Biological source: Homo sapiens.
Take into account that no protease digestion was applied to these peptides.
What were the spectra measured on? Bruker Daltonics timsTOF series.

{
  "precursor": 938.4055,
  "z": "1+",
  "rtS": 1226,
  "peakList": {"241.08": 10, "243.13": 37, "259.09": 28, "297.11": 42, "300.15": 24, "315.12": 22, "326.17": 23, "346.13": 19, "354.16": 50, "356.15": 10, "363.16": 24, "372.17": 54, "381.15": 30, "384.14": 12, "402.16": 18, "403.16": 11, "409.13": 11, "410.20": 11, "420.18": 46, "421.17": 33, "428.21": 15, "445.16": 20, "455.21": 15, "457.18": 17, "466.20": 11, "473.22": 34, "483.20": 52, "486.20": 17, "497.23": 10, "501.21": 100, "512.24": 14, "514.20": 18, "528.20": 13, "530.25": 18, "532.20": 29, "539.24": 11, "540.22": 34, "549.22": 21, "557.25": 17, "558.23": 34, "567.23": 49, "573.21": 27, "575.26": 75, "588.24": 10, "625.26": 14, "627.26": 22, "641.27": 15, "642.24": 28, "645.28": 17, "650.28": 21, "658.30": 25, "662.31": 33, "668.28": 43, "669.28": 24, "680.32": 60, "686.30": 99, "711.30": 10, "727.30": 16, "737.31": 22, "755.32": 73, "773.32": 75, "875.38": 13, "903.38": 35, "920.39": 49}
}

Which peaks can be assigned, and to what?
567.23 [y5], 680.32 [y6], 259.09 [b2], 372.17 [b3], 501.21 [b4], 558.23 [b5], 686.30 [b6], 773.32 [b7], 363.16 [y3-H2O], 420.18 [y4-H2O], 421.17 [y4-NH3], 549.22 [y5-H2O], 662.31 [y6-H2O], 483.20 [b4-H2O], 540.22 [b5-H2O], 668.28 [b6-H2O], 755.32 [b7-H2O], 473.22 [a4], 530.25 [a5], 658.30 [a6], 920.39 [parent-H2O], 243.13 [int. EL], 297.11 [int. EGQ-H2O], 300.15 [int. LEG], 315.12 [int. EGQ], 402.16 [int. EGQS], 428.21 [int. LEGQ], 669.28 [b6-H2O isotope]

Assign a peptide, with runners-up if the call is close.
EELEGQSF
Confidence: near certain, 99%
Alternative assignments: -

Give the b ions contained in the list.
b2, b3, b4, b5, b6 and b7.

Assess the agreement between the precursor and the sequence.
The error is -5.0 ppm relative to the theoretical m/z of 938.4102.

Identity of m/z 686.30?
m/z 686.30 represents b6, namely the first 6 residues (EELEGQ), charge 1+.